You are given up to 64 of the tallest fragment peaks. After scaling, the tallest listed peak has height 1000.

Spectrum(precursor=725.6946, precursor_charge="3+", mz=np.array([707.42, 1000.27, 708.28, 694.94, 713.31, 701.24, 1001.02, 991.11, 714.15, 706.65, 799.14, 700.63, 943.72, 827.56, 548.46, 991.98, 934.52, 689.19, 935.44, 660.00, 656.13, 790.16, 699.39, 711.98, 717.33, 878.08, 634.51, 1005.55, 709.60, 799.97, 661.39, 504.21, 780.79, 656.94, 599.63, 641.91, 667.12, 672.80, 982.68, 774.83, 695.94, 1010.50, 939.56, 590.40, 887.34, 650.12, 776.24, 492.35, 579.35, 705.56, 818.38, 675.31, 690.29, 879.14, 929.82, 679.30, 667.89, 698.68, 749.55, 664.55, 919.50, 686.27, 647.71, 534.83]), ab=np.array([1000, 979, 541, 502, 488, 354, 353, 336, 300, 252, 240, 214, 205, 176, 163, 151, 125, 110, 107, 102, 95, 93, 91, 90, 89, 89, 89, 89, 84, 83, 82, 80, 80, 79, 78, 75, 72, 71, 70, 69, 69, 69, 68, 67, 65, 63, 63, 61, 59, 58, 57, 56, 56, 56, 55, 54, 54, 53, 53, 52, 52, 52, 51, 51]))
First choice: ASHSILMELLTDEGVGTMITG (fairly confident)
Modifications: none
Mass error: +0.9 ppm
Backbone bonds with an ion: 7 of 20
Taxon: Chlamydomonas reinhardtii
Ions assigned: {"1000.27": "b19 2+", "991.11": "b19-H2O 2+", "799.14": "b15 2+", "943.72": "b18 2+", "827.56": "b16 2+", "548.46": "b10 2+", "934.52": "b18-H2O 2+", "790.16": "b15-H2O 2+", "711.98": "b13-H2O 2+", "717.33": "y8-H2O", "878.08": "b17 2+", "504.21": "y5-H2O", "579.35": "y6", "749.55": "b14 2+"}

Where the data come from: The origin of the sample is Chlamydomonas reinhardtii. Sample conditions: run type: fraction series; strain: UTEX 2337 (cell wall-less); material: whole cells; extract: nuclear extract (CelLytic PN kit); method: size exclusion fractionation (BioSep-SEC-s4000), Orbitrap Fusion; fraction: 27. Protease used: trypsin. Low-resolution MS/MS; allow 0.5 m/z on fragment masses.